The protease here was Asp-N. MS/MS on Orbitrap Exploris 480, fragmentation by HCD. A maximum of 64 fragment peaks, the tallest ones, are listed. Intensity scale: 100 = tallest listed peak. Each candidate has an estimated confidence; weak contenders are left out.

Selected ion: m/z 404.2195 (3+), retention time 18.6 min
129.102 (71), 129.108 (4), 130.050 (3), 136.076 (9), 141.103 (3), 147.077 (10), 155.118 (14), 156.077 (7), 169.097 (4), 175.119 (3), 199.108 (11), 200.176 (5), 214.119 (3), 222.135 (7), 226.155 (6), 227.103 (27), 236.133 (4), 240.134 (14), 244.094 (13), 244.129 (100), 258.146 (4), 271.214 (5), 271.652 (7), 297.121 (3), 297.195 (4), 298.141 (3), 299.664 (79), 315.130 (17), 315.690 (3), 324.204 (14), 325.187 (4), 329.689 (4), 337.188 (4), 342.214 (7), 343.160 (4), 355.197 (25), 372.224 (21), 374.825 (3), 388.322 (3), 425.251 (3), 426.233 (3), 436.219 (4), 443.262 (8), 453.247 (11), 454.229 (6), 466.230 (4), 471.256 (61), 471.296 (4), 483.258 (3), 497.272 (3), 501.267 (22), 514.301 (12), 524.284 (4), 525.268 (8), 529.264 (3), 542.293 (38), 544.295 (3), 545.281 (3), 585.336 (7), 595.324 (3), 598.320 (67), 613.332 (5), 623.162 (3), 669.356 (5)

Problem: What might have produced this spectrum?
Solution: KVNEAAPEKPQ [0.99]

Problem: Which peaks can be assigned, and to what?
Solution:
| m/z | ion |
|---|---|
| 130.050 | y(1)-NH3 |
| 141.103 | int(AP-CO) |
| 147.077 | y(1) |
| 169.097 | int(AP) |
| 200.176 | a(2) |
| 214.119 | int(VN) |
| 226.155 | int(KP) |
| 227.103 | y(2)-NH3 |
| 236.133 | b(4)++ |
| 240.134 | int(AAP) |
| 244.094 | int(NE) |
| 244.129 | y(2) |
| 258.146 | int(EK) |
| 271.652 | b(5)++ |
| 297.121 | int(NEA-H2O) |
| 298.141 | int(APE) |
| 299.664 | y(5)++ |
| 315.130 | int(NEA) |
| 324.204 | b(3)-H2O |
| 325.187 | b(3)-NH3 |
| 342.214 | b(3) |
| 343.160 | int(VNE) |
| 355.197 | y(3)-NH3 |
| 372.224 | y(3) |
| 426.233 | int(APEK) |
| 443.262 | a(4) |
| 453.247 | b(4)-H2O |
| 454.229 | b(4)-NH3 |
| 471.256 | b(4) |
| 483.258 | y(4)-H2O |
| 501.267 | y(4) |
| 514.301 | a(5) |
| 524.284 | b(5)-H2O |
| 525.268 | b(5)-NH3 |
| 542.293 | b(5) |
| 585.336 | a(6) |
| 595.324 | b(6)-H2O |
| 598.320 | y(5) |
| 613.332 | b(6) |
| 669.356 | y(6) |

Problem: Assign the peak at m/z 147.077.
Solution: m/z 147.077 corresponds to y(1), i.e. the last residue (Q), charge 1+.

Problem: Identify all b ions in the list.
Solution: b3, b4, b5 and b6.